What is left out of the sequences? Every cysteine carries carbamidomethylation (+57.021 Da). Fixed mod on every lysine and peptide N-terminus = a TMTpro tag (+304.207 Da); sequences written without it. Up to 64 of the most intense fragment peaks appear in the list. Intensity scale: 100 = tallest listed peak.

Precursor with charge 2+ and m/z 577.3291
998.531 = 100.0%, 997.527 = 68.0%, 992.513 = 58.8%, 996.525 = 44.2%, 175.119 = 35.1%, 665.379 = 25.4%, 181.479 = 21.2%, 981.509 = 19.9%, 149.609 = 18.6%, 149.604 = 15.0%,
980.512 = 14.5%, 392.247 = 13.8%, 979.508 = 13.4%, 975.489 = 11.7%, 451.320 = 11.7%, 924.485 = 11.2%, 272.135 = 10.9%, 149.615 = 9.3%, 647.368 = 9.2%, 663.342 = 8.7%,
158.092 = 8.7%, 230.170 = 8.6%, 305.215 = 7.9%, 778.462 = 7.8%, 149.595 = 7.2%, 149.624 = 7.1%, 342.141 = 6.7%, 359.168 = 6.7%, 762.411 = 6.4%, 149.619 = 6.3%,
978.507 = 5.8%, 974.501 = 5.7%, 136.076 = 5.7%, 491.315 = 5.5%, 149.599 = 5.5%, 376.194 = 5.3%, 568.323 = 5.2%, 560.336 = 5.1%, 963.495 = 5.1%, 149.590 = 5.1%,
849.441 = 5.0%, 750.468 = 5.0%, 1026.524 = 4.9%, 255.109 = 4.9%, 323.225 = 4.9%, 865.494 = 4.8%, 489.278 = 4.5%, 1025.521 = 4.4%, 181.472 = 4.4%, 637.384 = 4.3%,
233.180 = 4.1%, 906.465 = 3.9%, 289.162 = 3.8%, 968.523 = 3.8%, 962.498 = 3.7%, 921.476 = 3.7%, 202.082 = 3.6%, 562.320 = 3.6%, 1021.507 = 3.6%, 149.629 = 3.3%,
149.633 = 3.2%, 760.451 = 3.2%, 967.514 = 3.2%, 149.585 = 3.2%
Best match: SVSSLSNR
Posterior probability: 0.99
PTMs: only the fixed ones
Monoisotopic mass: 1152.6423 Da
Precursor error: +1.1 ppm
Matched intensity: 25%
Backbone bonds with an ion: 6 of 7
Measured neutral mass: 1152.644 Da
Order not shown by the fragments: none
Assignments: {"158.092": "y1-17", "175.119": "y1", "272.135": "y2-17", "289.162": "y2", "305.215": "cleaved tag", "359.168": "y3-17", "376.194": "y3", "392.247": "b1", "489.278": "y4", "491.315": "b2", "560.336": "b3-18", "568.323": "prec-18^2", "637.384": "a4", "647.368": "b4-18", "663.342": "y6", "665.379": "b4", "750.468": "a5", "760.451": "b5-18", "762.411": "y7", "778.462": "b5", "865.494": "b6"}

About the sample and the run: The study's record names Homo sapiens and Mus musculus. Recorded for this sample: run type: fraction series; material: hippocampus; tmt channels: wild type and Crbn knockout mice (4 each); fraction: 7. For digestion, trypsin was used. Fragment spectra were generated by HCD and measured on Orbitrap Eclipse.